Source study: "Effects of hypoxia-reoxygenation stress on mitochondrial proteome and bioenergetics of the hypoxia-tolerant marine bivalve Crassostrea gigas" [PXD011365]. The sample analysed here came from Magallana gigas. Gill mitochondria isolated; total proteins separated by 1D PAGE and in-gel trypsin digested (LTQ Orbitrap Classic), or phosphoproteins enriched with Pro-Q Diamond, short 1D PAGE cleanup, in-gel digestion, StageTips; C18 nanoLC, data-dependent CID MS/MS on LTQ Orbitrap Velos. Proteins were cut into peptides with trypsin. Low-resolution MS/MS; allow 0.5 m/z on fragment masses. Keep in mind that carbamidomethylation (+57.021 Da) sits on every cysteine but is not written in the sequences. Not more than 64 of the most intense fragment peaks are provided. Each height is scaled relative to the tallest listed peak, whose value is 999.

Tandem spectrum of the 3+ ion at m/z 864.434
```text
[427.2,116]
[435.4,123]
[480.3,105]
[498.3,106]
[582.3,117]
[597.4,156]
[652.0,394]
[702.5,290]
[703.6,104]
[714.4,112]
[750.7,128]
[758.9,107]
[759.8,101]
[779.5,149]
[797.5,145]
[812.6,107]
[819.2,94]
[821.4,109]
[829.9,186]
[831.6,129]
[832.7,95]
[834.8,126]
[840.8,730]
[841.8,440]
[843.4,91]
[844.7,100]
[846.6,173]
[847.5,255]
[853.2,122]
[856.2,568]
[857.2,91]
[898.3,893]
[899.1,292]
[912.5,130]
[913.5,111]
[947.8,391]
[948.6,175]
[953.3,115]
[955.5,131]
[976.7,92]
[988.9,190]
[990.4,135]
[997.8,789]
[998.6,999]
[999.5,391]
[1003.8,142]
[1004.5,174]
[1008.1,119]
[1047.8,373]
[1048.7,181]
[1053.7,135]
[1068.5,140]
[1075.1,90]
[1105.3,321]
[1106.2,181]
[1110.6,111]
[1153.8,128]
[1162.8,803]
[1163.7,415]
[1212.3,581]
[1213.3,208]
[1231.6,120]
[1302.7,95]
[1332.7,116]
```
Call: APVDDVTVDYLTPLHVAAHCGNVK
Posterior probability: 99%
PTMs: only the fixed ones
Chemical formula: C114H179N31O36S
Matched intensity: 51%
Backbone bonds with an ion: 15 of 23
Organism: Magallana gigas
Precursor neutral mass: 2590.280 Da
Peak annotations:
```text
[427.2,116] [?]
[435.4,123] [?]
[480.3,105] [b5-H2O]
[498.3,106] [b5]
[582.3,117] [?]
[597.4,156] [b6]
[652.0,394] [y12++]
[702.5,290] [y13++]
[703.6,104] [?]
[714.4,112] [y6]
[750.7,128] [?]
[758.9,107] [y14++]
[759.8,101] [?]
[779.5,149] [b8-H2O]
[797.5,145] [b8]
[812.6,107] [?]
[819.2,94] [b15++]
[821.4,109] [?]
[829.9,186] [?]
[831.6,129] [?]
[832.7,95] [?]
[834.8,126] [?]
[840.8,730] [y15++ or y23+++]
[841.8,440] [?]
[843.4,91] [?]
[844.7,100] [?]
[846.6,173] [?]
[847.5,255] [?]
[853.2,122] [?]
[856.2,568] [y8]
[857.2,91] [y8 isotope]
[898.3,893] [y16++]
[899.1,292] [?]
[912.5,130] [b9]
[913.5,111] [?]
[947.8,391] [y17++]
[948.6,175] [?]
[953.3,115] [?]
[955.5,131] [y9]
[976.7,92] [?]
[988.9,190] [?]
[990.4,135] [?]
[997.8,789] [y18++]
[998.6,999] [?]
[999.5,391] [?]
[1003.8,142] [?]
[1004.5,174] [?]
[1008.1,119] [b19++]
[1047.8,373] [y19++]
[1048.7,181] [?]
[1053.7,135] [?]
[1068.5,140] [?]
[1075.1,90] [?]
[1105.3,321] [y20++]
[1106.2,181] [?]
[1110.6,111] [?]
[1153.8,128] [?]
[1162.8,803] [y21++]
[1163.7,415] [?]
[1212.3,581] [y22++]
[1213.3,208] [?]
[1231.6,120] [?]
[1302.7,95] [y12]
[1332.7,116] [?]
```